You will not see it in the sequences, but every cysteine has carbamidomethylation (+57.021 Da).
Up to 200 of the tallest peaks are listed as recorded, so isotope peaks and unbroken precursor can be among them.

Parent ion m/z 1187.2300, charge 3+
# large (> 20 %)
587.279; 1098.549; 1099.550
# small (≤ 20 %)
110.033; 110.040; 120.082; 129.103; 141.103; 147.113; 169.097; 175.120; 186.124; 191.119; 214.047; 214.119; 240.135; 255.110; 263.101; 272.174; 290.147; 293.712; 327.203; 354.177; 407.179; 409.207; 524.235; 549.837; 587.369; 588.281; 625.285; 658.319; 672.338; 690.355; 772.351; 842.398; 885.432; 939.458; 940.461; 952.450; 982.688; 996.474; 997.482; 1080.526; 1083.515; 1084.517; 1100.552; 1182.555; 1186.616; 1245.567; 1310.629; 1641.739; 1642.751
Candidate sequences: {"LKNQDEINKNVM[Oxidation]SAFGLTDDQVSGPPSAPAEDR": "probable"}
Calculated monoisotopic mass: 3558.6897 Da; Explained intensity: 42%; Bond coverage: 10 of 32; Source protein: Protein TFG (TFG, Q92734); Species: Homo sapiens; Order not fixed by the main ion series: L1-L17, T18-D20, Q21-V22, P26-S27, P29-E31
Peak identities:
* 120.082 = imm(F)
* 141.103 = internal AP-CO
* 169.097 = internal AP
* 175.120 = y(1)
* 186.124 = internal NV-CO
* 214.119 = internal NV
* 240.135 = internal APA
* 290.147 = y(2)
* 587.279 = y(5)
* 588.281 = y(5) M+1
* 658.319 = y(6)
* 842.398 = y(8)
* 939.458 = y(9)
* 940.461 = y(9) M+1
* 996.474 = y(10)
* 997.482 = y(10) M+1
* 1083.515 = y(11)
* 1084.517 = y(11) M+1
* 1310.629 = y(13)
* 1641.739 = y(16)
* 1642.751 = y(16) M+1

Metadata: Organism(s): Homo sapiens. Fragmented using HCD.